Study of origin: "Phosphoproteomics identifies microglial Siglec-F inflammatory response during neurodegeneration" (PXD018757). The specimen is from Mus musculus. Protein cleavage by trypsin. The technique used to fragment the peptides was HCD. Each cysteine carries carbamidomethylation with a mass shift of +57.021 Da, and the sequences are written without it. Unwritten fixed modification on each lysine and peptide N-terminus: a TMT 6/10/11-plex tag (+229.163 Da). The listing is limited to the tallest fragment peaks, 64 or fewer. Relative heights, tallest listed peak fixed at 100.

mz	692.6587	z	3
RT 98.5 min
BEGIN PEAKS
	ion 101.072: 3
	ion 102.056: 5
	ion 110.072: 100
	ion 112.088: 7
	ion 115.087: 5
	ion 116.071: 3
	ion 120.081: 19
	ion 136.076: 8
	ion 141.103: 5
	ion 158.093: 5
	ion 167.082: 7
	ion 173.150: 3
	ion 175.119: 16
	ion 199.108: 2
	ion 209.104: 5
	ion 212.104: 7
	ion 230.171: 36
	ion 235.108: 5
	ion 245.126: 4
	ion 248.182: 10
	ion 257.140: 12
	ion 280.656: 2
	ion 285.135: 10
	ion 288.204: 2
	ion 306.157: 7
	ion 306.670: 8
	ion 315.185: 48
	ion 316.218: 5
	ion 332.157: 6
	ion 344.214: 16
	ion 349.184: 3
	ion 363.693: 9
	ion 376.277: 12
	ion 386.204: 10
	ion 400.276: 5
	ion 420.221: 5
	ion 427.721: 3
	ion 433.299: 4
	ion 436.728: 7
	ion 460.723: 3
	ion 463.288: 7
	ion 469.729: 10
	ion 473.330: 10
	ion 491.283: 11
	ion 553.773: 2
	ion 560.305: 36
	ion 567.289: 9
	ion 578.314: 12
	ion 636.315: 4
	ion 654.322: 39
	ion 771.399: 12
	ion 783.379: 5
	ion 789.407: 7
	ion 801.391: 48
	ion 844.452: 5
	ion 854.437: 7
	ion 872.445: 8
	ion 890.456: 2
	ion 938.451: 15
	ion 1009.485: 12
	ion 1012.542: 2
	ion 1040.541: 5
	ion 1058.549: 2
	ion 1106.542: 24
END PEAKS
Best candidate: NFS[Phospho]PNTPAHFSFASSR, probability 0.70; else NFSPNT[Phospho]PAHFSFASSR, probability 0.30
Neutral mass: 2074.954 Da
Ions assigned (best match): immonium H = 110.07; immonium R-NH3 = 112.09; immonium F = 120.08; y1-NH3 = 158.09; y1 = 175.12; internal TP = 199.11; internal AH = 209.10; internal PN = 212.10; tag ion = 230.17; internal FS = 235.11; y2-NH3 = 245.13; internal HF-CO = 257.14; internal HF = 285.14; internal PAH = 306.16; a1 = 316.22; y3-NH3 = 332.16; b1 = 344.21; y3 = 349.18; y4 = 420.22; y8-H2O^2 = 460.72; a2 = 463.29; y8^2 = 469.73; b2 = 491.28; y10^2 = 553.77; b3-H3PO4 = 560.31; y5 = 567.29; y6-H2O = 636.32; y6 = 654.32; b5-H3PO4 = 771.40; y7-H2O = 783.38; y7 = 801.39; b6-H3PO4 = 872.45; y8 = 938.45; y9 = 1009.49; b8-H3PO4 = 1040.54; y10 = 1106.54